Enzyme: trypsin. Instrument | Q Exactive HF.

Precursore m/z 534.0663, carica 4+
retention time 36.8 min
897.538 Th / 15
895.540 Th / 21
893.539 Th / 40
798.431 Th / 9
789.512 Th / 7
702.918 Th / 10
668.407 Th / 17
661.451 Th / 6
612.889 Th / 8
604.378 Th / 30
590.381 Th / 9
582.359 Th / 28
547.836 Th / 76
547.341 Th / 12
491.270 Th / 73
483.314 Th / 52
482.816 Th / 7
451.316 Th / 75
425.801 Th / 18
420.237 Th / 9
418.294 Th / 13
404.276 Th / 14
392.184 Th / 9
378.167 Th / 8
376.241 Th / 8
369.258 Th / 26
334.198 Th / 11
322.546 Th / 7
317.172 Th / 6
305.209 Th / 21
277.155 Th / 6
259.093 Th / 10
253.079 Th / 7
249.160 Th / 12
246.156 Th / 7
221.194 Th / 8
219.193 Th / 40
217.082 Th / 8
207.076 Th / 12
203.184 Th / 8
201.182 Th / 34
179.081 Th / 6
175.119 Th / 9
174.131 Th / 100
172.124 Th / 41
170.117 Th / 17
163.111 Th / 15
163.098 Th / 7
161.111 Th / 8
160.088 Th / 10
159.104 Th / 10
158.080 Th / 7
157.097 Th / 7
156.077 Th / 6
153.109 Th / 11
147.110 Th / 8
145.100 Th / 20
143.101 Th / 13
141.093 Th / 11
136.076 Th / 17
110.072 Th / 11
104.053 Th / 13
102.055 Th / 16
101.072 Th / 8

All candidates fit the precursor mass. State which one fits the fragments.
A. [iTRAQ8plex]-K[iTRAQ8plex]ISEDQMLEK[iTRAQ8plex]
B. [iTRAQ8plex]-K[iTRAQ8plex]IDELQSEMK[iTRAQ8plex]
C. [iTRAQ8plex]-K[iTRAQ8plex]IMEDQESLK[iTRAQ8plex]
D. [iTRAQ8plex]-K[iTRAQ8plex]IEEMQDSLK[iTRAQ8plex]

It is B, [iTRAQ8plex]-K[iTRAQ8plex]IDELQSEMK[iTRAQ8plex].

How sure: near certain, 99%
Fragment assignments: 451.316 y1, 582.359 y2, 798.431 y4, 369.258 b1 2+, 425.801 b2 2+, 483.314 b3 2+, 547.836 b4 2+, 604.378 b5 2+, 668.407 b6 2+, 702.918 b7-H2O 2+, 101.072 Q immonium, 102.055 E immonium, 104.053 M immonium, 305.209 intact tag